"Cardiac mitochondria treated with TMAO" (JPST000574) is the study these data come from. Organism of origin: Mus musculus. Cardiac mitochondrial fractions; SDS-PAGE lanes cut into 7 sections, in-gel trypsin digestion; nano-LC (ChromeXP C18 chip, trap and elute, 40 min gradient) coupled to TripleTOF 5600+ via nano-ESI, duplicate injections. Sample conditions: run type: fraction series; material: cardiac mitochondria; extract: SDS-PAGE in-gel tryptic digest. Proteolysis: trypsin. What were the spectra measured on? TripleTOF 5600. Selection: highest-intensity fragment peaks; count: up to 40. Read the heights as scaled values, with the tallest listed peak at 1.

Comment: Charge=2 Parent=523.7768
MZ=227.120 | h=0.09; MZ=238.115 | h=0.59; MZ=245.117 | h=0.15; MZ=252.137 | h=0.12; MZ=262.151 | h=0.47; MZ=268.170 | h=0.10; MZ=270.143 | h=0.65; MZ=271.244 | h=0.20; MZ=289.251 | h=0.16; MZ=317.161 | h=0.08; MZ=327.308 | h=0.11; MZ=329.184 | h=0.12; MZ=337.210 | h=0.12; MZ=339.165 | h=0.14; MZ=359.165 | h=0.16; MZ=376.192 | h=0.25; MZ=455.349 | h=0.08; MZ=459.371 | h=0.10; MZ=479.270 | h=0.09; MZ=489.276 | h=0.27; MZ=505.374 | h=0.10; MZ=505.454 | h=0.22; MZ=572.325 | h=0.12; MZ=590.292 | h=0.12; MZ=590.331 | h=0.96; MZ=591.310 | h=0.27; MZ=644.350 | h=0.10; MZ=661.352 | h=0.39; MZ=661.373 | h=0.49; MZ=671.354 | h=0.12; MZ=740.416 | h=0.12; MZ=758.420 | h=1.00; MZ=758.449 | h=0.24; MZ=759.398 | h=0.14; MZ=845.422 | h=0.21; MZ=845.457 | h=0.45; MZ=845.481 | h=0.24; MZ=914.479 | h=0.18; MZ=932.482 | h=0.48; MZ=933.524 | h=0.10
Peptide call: GSGSLVGIDNK
Chance of being right: 75%
Measured neutral mass: 1045.539 Da
Marked peaks: 359.165: y3-NH3 | 376.192: y3 | 489.276: y4 | 671.354: b8 | 740.416: y7-H2O | 758.449: y7 | 845.481: y8